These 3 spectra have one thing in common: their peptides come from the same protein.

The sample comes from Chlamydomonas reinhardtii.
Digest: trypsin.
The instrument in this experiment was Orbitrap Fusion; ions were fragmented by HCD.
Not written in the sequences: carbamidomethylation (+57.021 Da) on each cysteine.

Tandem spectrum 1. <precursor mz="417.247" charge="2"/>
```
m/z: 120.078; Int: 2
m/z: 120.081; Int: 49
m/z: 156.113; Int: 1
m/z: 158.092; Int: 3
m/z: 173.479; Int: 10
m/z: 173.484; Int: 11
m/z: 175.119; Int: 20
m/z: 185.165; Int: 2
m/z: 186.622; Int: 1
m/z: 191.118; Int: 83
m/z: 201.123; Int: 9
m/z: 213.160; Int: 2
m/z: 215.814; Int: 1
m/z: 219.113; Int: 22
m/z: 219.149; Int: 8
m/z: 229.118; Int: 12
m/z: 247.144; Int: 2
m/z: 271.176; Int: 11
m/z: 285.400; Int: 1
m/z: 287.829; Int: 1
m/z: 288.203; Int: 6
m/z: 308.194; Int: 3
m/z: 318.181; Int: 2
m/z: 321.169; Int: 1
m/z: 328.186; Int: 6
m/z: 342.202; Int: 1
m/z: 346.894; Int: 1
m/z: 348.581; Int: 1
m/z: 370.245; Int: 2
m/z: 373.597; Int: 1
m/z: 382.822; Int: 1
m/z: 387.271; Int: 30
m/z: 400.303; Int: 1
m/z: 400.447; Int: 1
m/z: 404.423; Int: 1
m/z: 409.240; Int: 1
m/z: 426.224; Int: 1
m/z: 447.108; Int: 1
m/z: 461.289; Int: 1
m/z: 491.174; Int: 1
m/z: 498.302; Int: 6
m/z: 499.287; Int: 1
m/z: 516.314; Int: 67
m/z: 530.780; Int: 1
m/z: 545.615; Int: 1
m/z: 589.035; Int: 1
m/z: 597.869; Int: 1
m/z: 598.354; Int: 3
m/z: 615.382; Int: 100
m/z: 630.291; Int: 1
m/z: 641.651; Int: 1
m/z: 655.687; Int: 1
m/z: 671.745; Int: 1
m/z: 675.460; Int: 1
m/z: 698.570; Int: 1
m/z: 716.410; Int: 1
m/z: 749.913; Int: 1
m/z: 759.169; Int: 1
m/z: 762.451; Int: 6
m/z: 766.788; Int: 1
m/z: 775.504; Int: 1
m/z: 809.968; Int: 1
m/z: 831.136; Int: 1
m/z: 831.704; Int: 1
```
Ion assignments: y(1) +R (175.119), y(2) +L (288.203), y(3) +V (387.271), y(4) +E (516.314), y(5) +V (615.382), y(5)(2+) (308.194), y(6) +F (762.451), b(2) +AF (219.113), b(3) +V (318.181), y(1)-NH3 (158.092), y(2)-NH3 (271.176), y(3)-NH3 (370.245), y(4)-H2O (498.302), y(4)-NH3 (499.287), y(5)-NH3 (598.354), a(2) (191.118), internal VL-CO (185.165), internal VE-CO (201.123), internal VL (213.160), internal FV-CO (219.149), internal VE (229.118), internal FV (247.144), internal VEV (328.186), internal EVL (342.202), imm F (120.081)
Match: AFVEVLR
Certainty: 99%
Other candidates: none in contention

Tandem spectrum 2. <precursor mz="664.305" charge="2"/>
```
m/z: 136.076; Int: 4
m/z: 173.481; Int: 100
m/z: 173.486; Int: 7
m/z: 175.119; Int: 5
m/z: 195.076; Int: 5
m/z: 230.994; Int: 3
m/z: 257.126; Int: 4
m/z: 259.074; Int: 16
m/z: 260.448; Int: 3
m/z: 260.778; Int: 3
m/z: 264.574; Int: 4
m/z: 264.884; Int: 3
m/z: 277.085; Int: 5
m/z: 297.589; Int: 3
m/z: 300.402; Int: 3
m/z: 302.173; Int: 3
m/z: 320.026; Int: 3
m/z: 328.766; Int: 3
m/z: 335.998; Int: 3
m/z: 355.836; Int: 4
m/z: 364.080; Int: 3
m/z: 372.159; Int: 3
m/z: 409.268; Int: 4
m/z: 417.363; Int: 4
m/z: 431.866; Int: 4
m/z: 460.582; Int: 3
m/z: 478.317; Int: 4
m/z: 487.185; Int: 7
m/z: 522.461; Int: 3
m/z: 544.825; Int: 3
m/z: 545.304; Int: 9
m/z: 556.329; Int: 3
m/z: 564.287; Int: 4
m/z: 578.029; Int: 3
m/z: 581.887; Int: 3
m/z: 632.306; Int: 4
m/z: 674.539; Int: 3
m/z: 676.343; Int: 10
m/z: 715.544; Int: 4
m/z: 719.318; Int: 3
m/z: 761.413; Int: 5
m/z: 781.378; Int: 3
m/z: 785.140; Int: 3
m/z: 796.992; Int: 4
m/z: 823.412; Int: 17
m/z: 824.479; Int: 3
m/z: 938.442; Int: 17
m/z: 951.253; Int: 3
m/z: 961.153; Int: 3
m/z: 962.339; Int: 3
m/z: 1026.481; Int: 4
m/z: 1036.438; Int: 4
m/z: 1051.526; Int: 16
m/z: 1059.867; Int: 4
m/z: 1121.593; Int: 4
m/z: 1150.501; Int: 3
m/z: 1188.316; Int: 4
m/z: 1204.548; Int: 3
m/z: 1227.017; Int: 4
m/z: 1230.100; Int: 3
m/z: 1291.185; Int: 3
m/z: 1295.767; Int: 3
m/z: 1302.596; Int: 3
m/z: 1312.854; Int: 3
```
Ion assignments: y(1) +R (175.119), y(4) +QEL (545.304), y(5) +M (676.343), y(6) +F (823.412), y(7) +D (938.442), y(8) +L (1051.526), b(2) +EM(ox) (277.085), b(2)-H2O (259.074), b(3)-H2O (372.159), b(4)-H2O (487.185), p-CH4SO(2+) (632.306)
Match: EM(ox)LDFMQELR
Certainty: 99%
Other candidates: none in contention

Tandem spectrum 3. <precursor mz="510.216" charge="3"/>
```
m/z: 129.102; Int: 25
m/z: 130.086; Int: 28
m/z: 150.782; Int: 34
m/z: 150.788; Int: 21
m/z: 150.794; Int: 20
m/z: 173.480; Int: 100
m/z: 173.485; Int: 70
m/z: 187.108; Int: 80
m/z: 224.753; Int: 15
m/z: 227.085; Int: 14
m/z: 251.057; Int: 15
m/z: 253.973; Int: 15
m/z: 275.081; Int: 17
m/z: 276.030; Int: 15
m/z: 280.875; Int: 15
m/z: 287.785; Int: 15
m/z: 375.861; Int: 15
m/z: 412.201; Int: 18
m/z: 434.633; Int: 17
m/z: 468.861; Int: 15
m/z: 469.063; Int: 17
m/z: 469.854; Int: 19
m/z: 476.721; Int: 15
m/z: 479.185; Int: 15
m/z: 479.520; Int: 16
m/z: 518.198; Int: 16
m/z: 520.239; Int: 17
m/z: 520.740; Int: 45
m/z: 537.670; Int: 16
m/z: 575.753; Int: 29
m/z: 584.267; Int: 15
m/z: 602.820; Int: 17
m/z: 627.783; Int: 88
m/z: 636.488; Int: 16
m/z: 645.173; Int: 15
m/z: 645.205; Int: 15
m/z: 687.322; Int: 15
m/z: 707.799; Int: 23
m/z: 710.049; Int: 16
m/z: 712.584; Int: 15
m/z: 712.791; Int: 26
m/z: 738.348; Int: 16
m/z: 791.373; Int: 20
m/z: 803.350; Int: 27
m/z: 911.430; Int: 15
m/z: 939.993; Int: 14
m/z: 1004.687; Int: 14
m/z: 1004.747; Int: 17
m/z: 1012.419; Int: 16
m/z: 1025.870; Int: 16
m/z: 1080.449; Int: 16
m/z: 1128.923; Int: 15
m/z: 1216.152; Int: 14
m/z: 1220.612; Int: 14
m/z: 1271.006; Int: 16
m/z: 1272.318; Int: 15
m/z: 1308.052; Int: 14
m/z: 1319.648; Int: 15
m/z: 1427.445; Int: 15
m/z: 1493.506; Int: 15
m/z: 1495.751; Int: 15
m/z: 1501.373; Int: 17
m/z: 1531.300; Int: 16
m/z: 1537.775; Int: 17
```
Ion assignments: y(6)(2+) (412.201), y(7)(2+) +E (476.721), y(8)(2+) +S (520.239), y(9)(2+) +Q (584.267), y(10)(2+) +S (627.783), y(11)(2+) +C (707.799), b(2) +NC (275.081), y(1)-H2O (129.102), y(1)-NH3 (130.086), y(9)-NH3(2+) (575.753)
Match: NCSQSERDEFEK
Certainty: 99%
Other candidates: none in contention

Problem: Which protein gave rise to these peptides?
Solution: Phosphomannomutase (CHLRE_14g626900v5, A0A2K3CYC9).

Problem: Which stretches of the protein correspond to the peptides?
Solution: EMLDFMQELR (26-35), NCSQSERDEFEK (134-145), AFVEVLR (155-161).

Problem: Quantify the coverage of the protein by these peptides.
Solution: 29 of the 244 residues, or 12%.